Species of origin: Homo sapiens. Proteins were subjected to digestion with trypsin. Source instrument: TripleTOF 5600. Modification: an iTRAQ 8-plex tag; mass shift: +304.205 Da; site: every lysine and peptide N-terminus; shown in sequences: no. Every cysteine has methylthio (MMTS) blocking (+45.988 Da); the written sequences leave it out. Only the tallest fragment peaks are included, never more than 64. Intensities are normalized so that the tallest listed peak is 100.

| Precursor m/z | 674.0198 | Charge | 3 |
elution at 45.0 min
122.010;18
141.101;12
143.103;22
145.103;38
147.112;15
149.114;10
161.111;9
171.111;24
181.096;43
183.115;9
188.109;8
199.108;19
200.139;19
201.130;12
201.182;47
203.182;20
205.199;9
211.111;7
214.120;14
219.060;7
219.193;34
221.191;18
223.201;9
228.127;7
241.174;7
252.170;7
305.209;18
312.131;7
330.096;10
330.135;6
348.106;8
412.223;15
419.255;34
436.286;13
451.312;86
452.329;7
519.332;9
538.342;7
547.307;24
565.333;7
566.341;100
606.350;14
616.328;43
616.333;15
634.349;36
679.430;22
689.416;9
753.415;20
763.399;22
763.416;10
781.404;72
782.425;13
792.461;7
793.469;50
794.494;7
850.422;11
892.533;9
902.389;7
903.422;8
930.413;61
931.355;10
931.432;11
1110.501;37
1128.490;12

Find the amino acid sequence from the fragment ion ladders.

The 3+ precursor at m/z 674.0198 corresponds to a neutral mass of 2019.038 Da.

y ladder (C-terminus first), start = water + proton (19.018):
y1 451.312: +432.294 = K(+304.21)
y2 566.341: +115.029 = D
y3 679.430: +113.089 = L/I
y4 793.469: +114.039 = N
y5 892.533: +99.064 = V
Between the last y ion and the whole peptide (MH+): 1127.51 = a gap that this step does not resolve

Series: b; read from: N-terminus; start: a proton (1.007):
b1 419.255: +418.248 = N with the terminal +304.21
b2 547.307: +128.052 = Q
b3 634.349: +87.042 = S
b4 781.404: +147.055 = F
b5 930.413: +149.009 = C(+45.99)

Between the cleavages of b 930.413 and y 892.533, by the precursor mass: 198.11 = a mass that would fit P + T

Combined: NQSFC<gap 198.11>VNLDK. These steps give only the mass of each gap. Each L may be isoleucine.

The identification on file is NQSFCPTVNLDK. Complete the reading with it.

The gap of 198.11 is PT, calculated 198.100.
Total: 2019.038 Da calculated, 2019.038 Da from the precursor.

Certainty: secure, 99%
Fragment assignments: 171.111 -> PT-CO internal, 181.096 -> PT-H2O internal, 199.108 -> PT internal, 305.209 -> intact tag, 419.255 -> b1, 451.312 -> y1, 547.307 -> b2, 566.341 -> y2, 606.350 -> a3, 616.333 -> b3-H2O, 634.349 -> b3, 679.430 -> y3, 753.415 -> a4, 763.399 -> b4-H2O, 781.404 -> b4, 793.469 -> y4, 892.533 -> y5, 930.413 -> b5, 1110.501 -> b7-H2O, 1128.490 -> b7